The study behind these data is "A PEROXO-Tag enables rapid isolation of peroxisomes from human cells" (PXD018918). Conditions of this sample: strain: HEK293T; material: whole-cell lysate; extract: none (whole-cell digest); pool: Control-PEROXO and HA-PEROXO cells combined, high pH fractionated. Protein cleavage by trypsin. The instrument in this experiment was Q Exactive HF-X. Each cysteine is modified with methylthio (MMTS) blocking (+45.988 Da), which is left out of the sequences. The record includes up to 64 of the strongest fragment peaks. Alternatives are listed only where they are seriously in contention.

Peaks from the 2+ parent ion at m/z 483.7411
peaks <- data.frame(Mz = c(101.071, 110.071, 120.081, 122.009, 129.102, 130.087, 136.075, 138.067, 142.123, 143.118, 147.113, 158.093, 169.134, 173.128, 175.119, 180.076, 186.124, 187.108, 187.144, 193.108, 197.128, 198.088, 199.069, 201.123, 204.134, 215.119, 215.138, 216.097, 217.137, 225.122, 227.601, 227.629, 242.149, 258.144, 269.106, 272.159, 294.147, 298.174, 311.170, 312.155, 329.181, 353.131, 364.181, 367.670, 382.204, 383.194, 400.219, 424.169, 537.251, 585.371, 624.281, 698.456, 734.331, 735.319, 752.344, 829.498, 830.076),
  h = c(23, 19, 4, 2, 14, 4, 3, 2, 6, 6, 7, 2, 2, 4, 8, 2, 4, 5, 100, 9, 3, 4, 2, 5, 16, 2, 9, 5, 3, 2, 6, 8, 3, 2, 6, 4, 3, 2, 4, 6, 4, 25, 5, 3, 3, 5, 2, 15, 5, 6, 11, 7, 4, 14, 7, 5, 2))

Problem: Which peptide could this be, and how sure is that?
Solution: TLQSLACGK
Chance of being right: 0.99

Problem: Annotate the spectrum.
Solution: imm(Q) 101.071, y1-H2O 129.102, y1-NH3 130.087, y1 147.113, int SL-CO 173.128, y2-H2O 186.124, y2-NH3 187.108, a2 187.144, b2-H2O 197.128, int QS-H2O 198.088, int SL 201.123, y2 204.134, b2 215.138, int QS 216.097, int LQ 242.149, int SLA 272.159, int LQS-H2O 311.170, int LQS 329.181, y3 353.131, y7-H2O^2+ 367.670, int QSLA 400.219, y4 424.169, y5 537.251, y6 624.281, y7-H2O 734.331, y7-NH3 735.319, y7 752.344

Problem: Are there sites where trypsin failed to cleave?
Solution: It has none.